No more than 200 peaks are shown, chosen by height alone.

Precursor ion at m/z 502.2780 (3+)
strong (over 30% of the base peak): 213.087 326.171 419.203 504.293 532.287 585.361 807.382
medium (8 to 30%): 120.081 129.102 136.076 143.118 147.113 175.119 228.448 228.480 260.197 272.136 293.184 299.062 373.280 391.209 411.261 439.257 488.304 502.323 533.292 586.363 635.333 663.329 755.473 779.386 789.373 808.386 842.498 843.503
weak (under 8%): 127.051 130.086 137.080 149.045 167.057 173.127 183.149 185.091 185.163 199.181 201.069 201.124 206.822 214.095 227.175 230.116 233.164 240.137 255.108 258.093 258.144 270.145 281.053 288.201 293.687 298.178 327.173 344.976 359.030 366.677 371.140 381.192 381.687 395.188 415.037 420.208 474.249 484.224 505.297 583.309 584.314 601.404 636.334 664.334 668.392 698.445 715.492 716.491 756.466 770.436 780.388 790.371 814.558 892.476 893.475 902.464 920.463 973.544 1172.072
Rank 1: RDFLMSGLPDLLK
Confidence in the match: near certain, 99%
Mods: none
Molecular formula: C68H113N17O19S
Theoretical neutral mass: 1503.8119 Da
Intensity explained: 76%
Backbone bonds with an ion: 11 of 12
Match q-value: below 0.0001
Protein: ATPase family AAA domain-containing protein 5 (ATAD5, Q96QE3)
Neutral mass: 1503.812 Da
Assignments: 120.081 imm. F, 129.102 y1-H2O, 130.086 y1-NH3, 147.113 y1, 185.091 int. PD-CO, 199.181 int. LL-CO, 213.087 int. PD, 227.175 int. LL, 255.108 b2-NH3, 258.144 int. SGL, 260.197 y2, 272.136 b2, 293.184 y5^2, 293.687 y5^2+i, 326.171 int. LPD, 327.173 int. LPD+i, 366.677 b6-H2O^2, 373.280 y3, 391.209 a3, 395.188 b7-H2O^2, 419.203 b3, 420.208 b3+i, 439.257 int. LPDL, 488.304 y4, 504.293 a4, 505.297 a4+i, 532.287 b4, 533.292 b4+i, 585.361 y5, 586.363 y5+i, 635.333 a5, 636.334 a5+i, 663.329 b5, 664.334 b5+i, 698.445 y6, 755.473 y7, 779.386 a7, 780.388 a7+i, 789.373 b7-H2O, 790.371 b7-H2O+i, 807.382 b7, 808.386 b7+i, 842.498 y8, 843.503 y8+i, 892.476 a8, 893.475 a8+i, 920.463 b8, 973.544 y9

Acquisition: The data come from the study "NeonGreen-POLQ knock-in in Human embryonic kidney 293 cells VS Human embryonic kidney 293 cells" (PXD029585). Species sampled: Homo sapiens. Digested with trypsin. MS instrument: Orbitrap Exploris 480 | fragmentation: HCD.